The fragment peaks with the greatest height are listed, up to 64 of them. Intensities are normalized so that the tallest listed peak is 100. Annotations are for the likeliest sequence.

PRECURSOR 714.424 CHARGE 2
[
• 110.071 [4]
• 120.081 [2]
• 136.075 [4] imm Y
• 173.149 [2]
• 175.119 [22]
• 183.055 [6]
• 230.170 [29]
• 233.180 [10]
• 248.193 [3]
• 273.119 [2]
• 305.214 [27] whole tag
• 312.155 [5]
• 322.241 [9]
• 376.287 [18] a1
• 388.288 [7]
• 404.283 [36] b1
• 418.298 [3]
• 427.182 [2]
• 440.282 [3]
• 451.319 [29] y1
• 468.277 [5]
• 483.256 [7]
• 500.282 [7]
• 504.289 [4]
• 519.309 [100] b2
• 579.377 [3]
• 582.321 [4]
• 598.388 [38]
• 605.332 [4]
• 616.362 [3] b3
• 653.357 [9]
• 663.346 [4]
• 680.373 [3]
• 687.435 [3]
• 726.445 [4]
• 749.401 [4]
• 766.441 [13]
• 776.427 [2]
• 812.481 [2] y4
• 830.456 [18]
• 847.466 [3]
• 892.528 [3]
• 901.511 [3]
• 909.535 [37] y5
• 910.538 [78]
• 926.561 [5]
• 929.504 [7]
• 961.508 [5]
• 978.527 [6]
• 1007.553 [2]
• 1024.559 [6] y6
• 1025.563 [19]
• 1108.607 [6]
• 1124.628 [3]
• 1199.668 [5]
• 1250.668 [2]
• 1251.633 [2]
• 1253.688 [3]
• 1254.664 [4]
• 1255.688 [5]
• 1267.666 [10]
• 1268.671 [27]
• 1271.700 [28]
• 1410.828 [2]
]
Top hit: [+304.2071]-VDPTYPK[+304.2071]
Reliability: very weak
Other contenders: [+304.2071]-DVPTYPK[+304.2071] [very weak]
These differ by one swap of neighbours.
Observed mass: 1426.833 Da

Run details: Organism(s): Mus musculus. Sample conditions: strain: C57BL/6J; genotype: wild type; mixed in run: ages 6, 15, 24 and 30 months. Digested with trypsin. Spectra from Orbitrap Fusion Lumos.